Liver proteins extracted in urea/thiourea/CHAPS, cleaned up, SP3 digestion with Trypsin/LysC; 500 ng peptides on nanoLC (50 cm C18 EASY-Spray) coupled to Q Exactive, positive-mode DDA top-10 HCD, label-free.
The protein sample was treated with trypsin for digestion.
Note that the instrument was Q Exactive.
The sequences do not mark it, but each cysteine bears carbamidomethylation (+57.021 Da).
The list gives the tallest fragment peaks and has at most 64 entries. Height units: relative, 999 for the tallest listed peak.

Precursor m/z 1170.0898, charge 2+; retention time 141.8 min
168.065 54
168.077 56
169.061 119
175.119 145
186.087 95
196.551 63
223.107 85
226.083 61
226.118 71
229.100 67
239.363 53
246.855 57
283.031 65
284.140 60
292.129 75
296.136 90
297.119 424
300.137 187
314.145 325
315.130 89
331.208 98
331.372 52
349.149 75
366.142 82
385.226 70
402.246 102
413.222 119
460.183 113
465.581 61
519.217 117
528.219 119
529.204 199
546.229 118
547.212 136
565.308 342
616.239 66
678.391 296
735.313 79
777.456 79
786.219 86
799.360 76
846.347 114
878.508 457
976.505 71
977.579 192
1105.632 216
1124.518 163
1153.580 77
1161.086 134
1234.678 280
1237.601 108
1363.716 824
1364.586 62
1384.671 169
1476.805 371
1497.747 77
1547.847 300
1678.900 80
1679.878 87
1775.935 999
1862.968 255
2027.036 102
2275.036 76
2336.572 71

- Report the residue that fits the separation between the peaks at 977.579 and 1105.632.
  Observed difference: 128.053. Matching residue: glutamine (Q). Residue mass: 128.059.

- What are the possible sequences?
  QGQYSPMAIEEQVTVIYAGVR (confidence 99%)

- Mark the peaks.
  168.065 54 n/a
168.077 56 b2-H2O
169.061 119 b2-NH3
175.119 145 y1
186.087 95 b2
196.551 63 n/a
223.107 85 n/a
226.083 61 n/a
226.118 71 n/a
229.100 67 internal-PM
239.363 53 n/a
246.855 57 n/a
283.031 65 n/a
284.140 60 n/a
292.129 75 internal-QY
296.136 90 b3-H2O
297.119 424 b3-NH3
300.137 187 internal-PMA
314.145 325 b3
315.130 89 n/a
331.208 98 y3
331.372 52 n/a
349.149 75 internal-GQY
366.142 82 n/a
385.226 70 n/a
402.246 102 y4
413.222 119 internal-PMAI
460.183 113 b4-NH3
465.581 61 n/a
519.217 117 n/a
528.219 119 n/a
529.204 199 n/a
546.229 118 b5-H2O
547.212 136 b5-NH3
565.308 342 y5
616.239 66 n/a
678.391 296 y6
735.313 79 n/a
777.456 79 y7
786.219 86 n/a
799.360 76 n/a
846.347 114 b8-NH3
878.508 457 y8
976.505 71 n/a
977.579 192 y9
1105.632 216 y10
1124.518 163 n/a
1153.580 77 n/a
1161.086 134 prec-H2O 2+
1234.678 280 y11
1237.601 108 n/a
1363.716 824 y12
1364.586 62 n/a
1384.671 169 n/a
1476.805 371 y13
1497.747 77 n/a
1547.847 300 y14
1678.900 80 n/a
1679.878 87 n/a
1775.935 999 y16
1862.968 255 y17
2027.036 102 n/a
2275.036 76 n/a
2336.572 71 n/a

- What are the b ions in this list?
  b2 and b3.